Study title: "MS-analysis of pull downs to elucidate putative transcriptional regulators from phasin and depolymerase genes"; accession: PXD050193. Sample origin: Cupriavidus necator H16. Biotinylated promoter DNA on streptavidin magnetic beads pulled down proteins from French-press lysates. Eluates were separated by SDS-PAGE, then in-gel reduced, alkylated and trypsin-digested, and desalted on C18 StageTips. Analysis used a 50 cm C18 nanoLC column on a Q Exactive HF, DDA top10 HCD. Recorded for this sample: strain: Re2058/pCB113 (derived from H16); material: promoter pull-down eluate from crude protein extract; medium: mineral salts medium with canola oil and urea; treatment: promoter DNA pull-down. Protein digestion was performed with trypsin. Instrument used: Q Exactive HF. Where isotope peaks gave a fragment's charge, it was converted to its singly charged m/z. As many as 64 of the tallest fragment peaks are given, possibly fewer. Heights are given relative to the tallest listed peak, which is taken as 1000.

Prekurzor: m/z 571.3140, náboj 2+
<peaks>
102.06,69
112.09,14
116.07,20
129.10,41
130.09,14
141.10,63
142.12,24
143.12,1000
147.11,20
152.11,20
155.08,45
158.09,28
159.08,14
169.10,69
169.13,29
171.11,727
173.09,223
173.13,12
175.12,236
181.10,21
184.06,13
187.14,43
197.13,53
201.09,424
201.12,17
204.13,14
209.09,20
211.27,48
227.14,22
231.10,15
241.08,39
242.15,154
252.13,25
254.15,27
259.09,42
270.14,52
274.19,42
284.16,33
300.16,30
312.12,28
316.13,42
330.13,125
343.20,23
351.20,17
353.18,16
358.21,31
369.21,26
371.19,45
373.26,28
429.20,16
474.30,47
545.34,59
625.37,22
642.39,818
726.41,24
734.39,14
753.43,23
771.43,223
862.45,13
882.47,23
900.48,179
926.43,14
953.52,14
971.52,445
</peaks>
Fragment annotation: 175.12 y1 +R; 274.19 y2 +V; 373.26 y3 +V; 474.30 y4 +T; 545.34 y5 +A; 642.39 y6 +P; 771.43 y7 +E; 900.48 y8 +E; 971.52 y9 +A; 171.11 b2 +AV; 242.15 b3 +A; 371.19 b4 +E; 158.09 y1-NH3; 625.37 y6-NH3; 753.43 y7-H2O; 882.47 y8-H2O; 353.18 b4-H2O; 143.12 a2; 343.20 a4; 141.10 internal-PA-CO; 155.08 internal-AT-H2O; 169.10 internal-PA; 173.09 internal-AT; 173.13 internal-TV-CO; 201.09 internal-AE; 201.12 internal-TV; 231.10 internal-EE-CO; 241.08 internal-EE-H2O; 252.13 internal-PAT-H2O; 259.09 internal-EE; 270.14 internal-PAT; 300.16 internal-VAE; 312.12 internal-AEE-H2O; 330.13 internal-AEE; 369.21 internal-PATV; 429.20 internal-VAEE; 102.06 imm(E); 112.09 imm(R-NH3)
Top hit: AVAEEPATVVR
Match probability: 99%
Mods: none
Elemental formula: C49H84N14O17
Share of listed intensity explained: 89%
Backbone bonds with an ion: 9 of 10
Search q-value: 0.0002
Source protein: DNA mismatch repair protein MutS (mutS, Q0KCC0)
Order taken from the database: A1-V2